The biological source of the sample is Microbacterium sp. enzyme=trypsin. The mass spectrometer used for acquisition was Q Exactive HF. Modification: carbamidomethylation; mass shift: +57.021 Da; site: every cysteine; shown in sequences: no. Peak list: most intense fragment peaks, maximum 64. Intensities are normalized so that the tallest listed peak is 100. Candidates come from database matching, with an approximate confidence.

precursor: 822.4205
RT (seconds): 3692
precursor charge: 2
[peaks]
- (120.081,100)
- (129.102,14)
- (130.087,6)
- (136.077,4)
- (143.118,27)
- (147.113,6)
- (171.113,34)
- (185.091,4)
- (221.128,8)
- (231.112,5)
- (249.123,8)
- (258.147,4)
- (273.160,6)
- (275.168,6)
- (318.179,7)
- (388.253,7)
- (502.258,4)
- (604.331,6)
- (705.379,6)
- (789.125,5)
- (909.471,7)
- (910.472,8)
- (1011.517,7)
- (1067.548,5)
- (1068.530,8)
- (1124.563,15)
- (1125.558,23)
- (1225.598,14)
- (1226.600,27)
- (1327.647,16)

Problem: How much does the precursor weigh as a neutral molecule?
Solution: 1642.826 Da, obtained as 2 × (m/z − 1.00728).

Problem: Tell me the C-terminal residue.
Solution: Residue: lysine (K).

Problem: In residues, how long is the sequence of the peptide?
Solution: Number of residues: 16.

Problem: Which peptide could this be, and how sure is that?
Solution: VAFTTGGTGFTTDLQK, very strong, 99%

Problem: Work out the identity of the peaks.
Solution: 120.081 is F immonium, 129.102 is y1-H2O, 130.087 is y1-NH3, 143.118 is a2, 147.113 is y1, 171.113 is b2, 221.128 is internal FT-CO, 231.112 is internal FT-H2O, 249.123 is internal FT, 258.147 is y2-NH3, 275.168 is y2, 318.179 is b3, 388.253 is y3, 502.258 is b5-H2O, 604.331 is y5, 705.379 is y6, 909.471 is y8, 910.472 is y8 M+1, 1067.548 is y10, 1124.563 is y11, 1225.598 is y12

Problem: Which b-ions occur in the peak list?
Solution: b2 and b3.

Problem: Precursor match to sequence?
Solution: Against the calculated m/z of 822.4174, the error is +3.8 ppm.

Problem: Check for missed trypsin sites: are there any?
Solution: No missed cleavages.